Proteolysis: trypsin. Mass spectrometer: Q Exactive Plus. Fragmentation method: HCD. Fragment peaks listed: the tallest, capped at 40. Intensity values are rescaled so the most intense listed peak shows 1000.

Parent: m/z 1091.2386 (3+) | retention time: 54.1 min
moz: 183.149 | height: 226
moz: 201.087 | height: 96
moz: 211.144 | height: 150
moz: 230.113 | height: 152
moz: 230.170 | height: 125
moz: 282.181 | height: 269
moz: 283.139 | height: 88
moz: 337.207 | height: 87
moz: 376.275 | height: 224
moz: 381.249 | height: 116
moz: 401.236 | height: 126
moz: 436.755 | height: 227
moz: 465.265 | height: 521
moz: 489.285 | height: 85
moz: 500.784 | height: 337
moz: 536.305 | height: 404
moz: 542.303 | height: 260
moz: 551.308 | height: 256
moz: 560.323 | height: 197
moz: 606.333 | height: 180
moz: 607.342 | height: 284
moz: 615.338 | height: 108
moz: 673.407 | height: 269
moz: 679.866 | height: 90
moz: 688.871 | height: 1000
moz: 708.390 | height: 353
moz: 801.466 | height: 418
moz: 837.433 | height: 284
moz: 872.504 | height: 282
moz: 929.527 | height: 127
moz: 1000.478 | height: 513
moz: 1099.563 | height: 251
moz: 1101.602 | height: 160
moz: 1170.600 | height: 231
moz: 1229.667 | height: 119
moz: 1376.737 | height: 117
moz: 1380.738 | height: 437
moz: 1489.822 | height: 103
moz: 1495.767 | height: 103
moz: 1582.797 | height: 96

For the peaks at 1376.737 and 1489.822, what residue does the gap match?
The difference is 113.085, which corresponds to leucine or isoleucine (L/I), residue mass 113.084.

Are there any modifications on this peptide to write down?
Yes, a TMT 6/10/11-plex tag on the N-terminus, carbamidomethylation on C26 and a TMT 6/10/11-plex tag on K27.

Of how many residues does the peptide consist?
27 residues.

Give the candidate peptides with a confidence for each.
[TMT6plex]-STAALQAGATQFIAESDPIAVYETAC[Carbamidomethyl]K[TMT6plex], 99%

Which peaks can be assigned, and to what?
1380.74: y10; 801.47: b6; 536.31: y2; 708.39: y4; 607.34: y3; 837.43: y5; 872.50: b7; 673.41: b5; 282.18: PIA internal; 1099.56: y7; 1170.60: y8; 183.15: PI-CO internal; 376.28: y1; 560.32: b4; 1101.60: b10; 230.11: TQ internal; 211.14: PI internal; 929.53: b8; 230.17: tag ion; 1229.67: b11; 1376.74: b12; 381.25: PIAV internal; 1495.77: y11; 1489.82: b13; 201.09: AE internal; 1582.80: y12; 489.29: b3